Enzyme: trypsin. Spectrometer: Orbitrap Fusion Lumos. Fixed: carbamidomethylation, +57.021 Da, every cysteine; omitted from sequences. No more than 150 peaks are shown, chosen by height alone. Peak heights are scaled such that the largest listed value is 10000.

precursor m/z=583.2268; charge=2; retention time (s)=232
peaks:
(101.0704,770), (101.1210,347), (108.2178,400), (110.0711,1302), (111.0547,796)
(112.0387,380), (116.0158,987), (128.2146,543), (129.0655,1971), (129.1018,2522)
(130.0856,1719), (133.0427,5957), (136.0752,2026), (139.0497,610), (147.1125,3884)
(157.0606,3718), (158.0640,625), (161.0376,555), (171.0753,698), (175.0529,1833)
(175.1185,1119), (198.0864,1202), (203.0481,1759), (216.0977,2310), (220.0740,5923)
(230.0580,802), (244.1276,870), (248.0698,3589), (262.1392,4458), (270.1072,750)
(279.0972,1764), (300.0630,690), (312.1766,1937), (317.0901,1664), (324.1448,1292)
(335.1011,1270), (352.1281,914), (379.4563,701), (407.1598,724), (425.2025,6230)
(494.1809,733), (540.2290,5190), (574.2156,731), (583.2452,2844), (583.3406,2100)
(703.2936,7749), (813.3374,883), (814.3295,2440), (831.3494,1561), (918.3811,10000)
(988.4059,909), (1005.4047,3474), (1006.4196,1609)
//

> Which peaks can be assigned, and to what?
147.1125 (y1 +K), 262.1392 (y2 +D), 425.2025 (y3 +Y), 540.2290 (y4 +D), 703.2936 (y5 +Y), 831.3494 (y6 +Q), 918.3811 (y7 +S), 1005.4047 (y8 +S), 248.0698 (b2 +CS), 335.1011 (b3 +S), 129.1018 (y1-H2O), 130.0856 (y1-NH3), 244.1276 (y2-H2O), 813.3374 (y6-H2O), 814.3295 (y6-NH3), 230.0580 (b2-H2O), 317.0901 (b3-H2O), 133.0427 (a1), 220.0740 (a2), 574.2156 (precursor-H2O²⁺), 198.0864 (internal SQ-H2O), 216.0977 (internal SQ), 279.0972 (internal YD), 101.0704 (imm(Q)), 136.0752 (imm(Y))

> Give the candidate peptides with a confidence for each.
CSSQYDYDK
Probability correct: 99%
Could also be: none found

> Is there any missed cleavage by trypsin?
No missed sites.